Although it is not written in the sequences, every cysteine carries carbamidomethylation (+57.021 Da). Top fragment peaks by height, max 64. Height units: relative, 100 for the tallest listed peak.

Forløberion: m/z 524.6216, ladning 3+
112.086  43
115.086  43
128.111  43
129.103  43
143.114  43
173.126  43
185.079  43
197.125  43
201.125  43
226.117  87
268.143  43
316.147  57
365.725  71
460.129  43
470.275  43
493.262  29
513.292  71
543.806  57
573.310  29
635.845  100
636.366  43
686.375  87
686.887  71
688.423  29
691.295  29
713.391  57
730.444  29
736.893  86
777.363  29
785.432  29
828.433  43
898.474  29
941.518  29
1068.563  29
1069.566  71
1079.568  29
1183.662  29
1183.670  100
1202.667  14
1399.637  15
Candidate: VTTSPQLDSLARQR 0.90
Monoisotopic mass: 1570.8427 Da
Error: +0.2 ppm
Cleavages seen: 6 of 13
Residues the ladder does not order: Q6-D8, S9-R14
Assignments:
173.126: a2
201.125: b2
365.725: y6²⁺
513.292: y4-NH3
543.806: y9²⁺
635.845: y11²⁺
686.375: y12²⁺
730.444: y6
736.893: y13²⁺
828.433: y7-NH3
941.518: y8-NH3
1069.566: y9-NH3
1183.662: y10

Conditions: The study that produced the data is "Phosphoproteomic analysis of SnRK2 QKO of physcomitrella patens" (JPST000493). Experimental condition: organism: Physcomitrella patens. The peptides come from proteins digested with trypsin. MS instrument: TripleTOF 5600.